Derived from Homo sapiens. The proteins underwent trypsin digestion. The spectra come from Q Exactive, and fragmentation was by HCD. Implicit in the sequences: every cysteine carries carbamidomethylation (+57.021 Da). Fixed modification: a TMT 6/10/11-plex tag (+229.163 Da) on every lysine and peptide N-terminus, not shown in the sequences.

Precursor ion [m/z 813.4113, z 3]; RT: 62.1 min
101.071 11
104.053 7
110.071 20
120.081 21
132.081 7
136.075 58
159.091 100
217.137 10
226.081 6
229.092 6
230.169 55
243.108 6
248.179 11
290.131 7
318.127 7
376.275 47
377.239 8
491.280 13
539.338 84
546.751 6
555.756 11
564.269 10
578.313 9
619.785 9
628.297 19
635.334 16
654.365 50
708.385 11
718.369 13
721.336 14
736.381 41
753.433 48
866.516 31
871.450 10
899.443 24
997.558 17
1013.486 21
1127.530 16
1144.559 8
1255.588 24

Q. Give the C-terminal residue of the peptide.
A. Lysine (K)

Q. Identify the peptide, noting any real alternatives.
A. FNSGTYNNQWMIVDYK [99%]

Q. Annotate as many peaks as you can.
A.
* 159.091 = immonium W
* 539.338 = y2
* 136.075 = immonium Y
* 230.169 = intact tag
* 654.365 = y3
* 753.433 = y4
* 376.275 = y1
* 736.381 = b5
* 866.516 = y5
* 1255.588 = b9
* 899.443 = b6
* 120.081 = immonium F
* 1013.486 = b7
* 997.558 = y6
* 1127.530 = b8
* 635.334 = b4
* 491.280 = b2
* 718.369 = b5-H2O
* 101.071 = immonium Q
* 708.385 = a5
* 871.450 = a6
* 578.313 = b3
* 377.239 = b1
* 104.053 = immonium M
* 290.131 = internal WM-CO
* 318.127 = internal WM
* 229.092 = internal NN
* 243.108 = internal NQ

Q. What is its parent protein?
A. Putative phospholipase B-like 2 (PLBD2, Q8NHP8), residues 369 to 384.